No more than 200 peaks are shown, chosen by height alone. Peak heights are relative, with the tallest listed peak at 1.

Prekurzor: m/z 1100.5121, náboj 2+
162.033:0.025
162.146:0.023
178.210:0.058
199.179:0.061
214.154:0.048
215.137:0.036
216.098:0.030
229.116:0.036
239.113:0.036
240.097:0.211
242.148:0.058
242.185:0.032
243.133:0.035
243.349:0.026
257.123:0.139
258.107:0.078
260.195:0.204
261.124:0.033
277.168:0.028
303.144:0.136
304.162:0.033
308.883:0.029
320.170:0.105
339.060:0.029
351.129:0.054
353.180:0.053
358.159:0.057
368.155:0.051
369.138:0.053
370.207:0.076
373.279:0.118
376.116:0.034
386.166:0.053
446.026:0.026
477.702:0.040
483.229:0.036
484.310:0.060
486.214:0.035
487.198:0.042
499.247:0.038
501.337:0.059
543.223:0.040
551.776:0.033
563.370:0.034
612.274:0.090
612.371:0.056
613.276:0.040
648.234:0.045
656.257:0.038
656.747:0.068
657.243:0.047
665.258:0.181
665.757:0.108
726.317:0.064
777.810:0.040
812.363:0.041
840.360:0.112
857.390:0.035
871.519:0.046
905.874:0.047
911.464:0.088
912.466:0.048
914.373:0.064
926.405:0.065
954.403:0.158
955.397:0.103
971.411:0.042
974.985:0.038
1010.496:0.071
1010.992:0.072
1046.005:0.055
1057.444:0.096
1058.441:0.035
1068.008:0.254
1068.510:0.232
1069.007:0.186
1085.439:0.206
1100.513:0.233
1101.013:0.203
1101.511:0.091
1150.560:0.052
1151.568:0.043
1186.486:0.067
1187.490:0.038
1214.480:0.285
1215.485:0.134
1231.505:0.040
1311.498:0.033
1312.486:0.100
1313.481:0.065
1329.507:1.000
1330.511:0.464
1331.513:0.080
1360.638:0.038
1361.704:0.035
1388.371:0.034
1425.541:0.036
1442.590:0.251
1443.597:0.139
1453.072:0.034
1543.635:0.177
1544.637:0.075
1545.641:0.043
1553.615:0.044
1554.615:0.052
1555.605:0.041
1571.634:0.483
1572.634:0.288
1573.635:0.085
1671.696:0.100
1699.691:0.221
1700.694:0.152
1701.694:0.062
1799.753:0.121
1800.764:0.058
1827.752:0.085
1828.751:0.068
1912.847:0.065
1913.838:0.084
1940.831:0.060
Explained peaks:
y2 260.195
y3 373.279
y4 501.337
y7 871.519
b2 320.170
b3 483.229
b4 612.274
b5 726.317
b6 840.360
b7 954.403
b8 1085.439
b8++ 543.223
b9 1214.480
b10 1329.507
b10++ 665.258
b11 1442.590
b12 1571.634
b13 1699.691
b14 1827.752
b14++ 914.373
b15 1940.831
y2-H2O 242.185
y4-NH3 484.310
y5-NH3 612.371
b2-NH3 303.144
b10-H2O 1311.498
b10-NH3 1312.486
b10-H2O++ 656.257
b10-NH3++ 656.747
b12-H2O 1553.615
b12-NH3 1554.615
b12-NH3++ 777.810
a6 812.363
a7 926.405
a8 1057.444
a9 1186.486
a12 1543.635
a13 1671.696
a14 1799.753
a15 1912.847
precursor++ 1100.513
int QL-CO 214.154
int LE-CO 215.137
int DL 229.116
int EQ-H2O 240.097
int QL 242.148
int LE 243.133
int QQ 257.123
int EQ 258.107
int EDL 358.159
int EQQ-H2O 368.155
int QQL 370.207
int MED 376.116
int EQQ 386.166
int DLEQ 486.214
int EDLE 487.198
int LEQQ 499.247
b4 M+1 613.276
b10-NH3++ M+1 657.243
b10++ M+1 665.757
a8 M+1 1058.441
precursor++ M+1 1101.013
precursor++ M+2 1101.511
a9 M+1 1187.490
b9 M+1 1215.485
b10-NH3 M+1 1313.481
b10 M+1 1330.511
b10 M+2 1331.513
b11 M+1 1443.597
a12 M+1 1544.637
a12 M+2 1545.641
b12-NH3 M+1 1555.605
b12 M+1 1572.634
b12 M+2 1573.635
b13 M+1 1700.694
b13 M+2 1701.694
a14 M+1 1800.764
b14 M+1 1828.751
a15 M+1 1913.838
Possible sequences: {"YRYENNNMEDLEQQLIK": 0.99}
PTMs: none
Formula: C94H146N26O33S
Precursor mass error: -7.7 ppm
Matched intensity: 79%
Bonds covered: 14 of 16
Protein match: 2-amino-3-ketobutyrate coenzyme A ligase (kbl, A5FM40)
Residues whose order the peaks leave open: Y1-R2, I16-K17

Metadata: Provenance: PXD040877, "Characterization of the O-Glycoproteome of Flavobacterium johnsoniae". organism=Flavobacterium johnsoniae UW101. Protease used: trypsin. MS instrument: Orbitrap Fusion Lumos.